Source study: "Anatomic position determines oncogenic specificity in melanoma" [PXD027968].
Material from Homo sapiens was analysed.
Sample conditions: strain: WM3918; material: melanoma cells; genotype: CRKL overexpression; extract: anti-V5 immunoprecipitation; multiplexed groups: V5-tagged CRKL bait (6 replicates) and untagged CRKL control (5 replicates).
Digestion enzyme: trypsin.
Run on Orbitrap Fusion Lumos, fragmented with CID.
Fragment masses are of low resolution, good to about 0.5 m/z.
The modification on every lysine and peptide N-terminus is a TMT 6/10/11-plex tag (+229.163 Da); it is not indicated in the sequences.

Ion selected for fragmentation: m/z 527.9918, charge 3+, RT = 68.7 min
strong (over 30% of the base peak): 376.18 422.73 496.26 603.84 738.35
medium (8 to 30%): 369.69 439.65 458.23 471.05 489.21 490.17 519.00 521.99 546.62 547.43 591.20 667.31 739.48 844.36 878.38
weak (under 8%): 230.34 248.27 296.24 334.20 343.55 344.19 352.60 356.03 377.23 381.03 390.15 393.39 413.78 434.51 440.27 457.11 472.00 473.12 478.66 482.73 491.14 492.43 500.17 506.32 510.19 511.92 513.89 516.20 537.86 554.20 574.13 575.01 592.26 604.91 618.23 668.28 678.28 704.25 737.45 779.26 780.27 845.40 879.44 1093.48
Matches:
1) GGPILAPEEIK (confident, 99%)
Mods: only the fixed ones; Molecular formula: C67[13C]8H126N14[15N]2O20; Mass error: -0.5 ppm; Backbone bonds with an ion: 7 of 10; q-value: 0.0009; Protein: Protein ECT2 (ECT2, Q9H8V3); Neutral mass: 1580.954 Da; Order not fixed by the main ion series: G1-G2, P3-I4, P7-E8
Peak assignments: {"334.20": "b5++", "344.19": "b2", "369.69": "b6++", "376.18": "y1", "377.23": "y1 M+1", "422.73": "y5++", "458.23": "y6++", "482.73": "b8++", "489.21": "y2", "521.99": "prec-H2O+++", "554.20": "b4", "603.84": "b10++", "618.23": "y3", "667.31": "b5", "668.28": "b5 M+1", "738.35": "b6", "739.48": "b6 M+1", "844.36": "y5", "845.40": "y5 M+1", "1093.48": "b9"}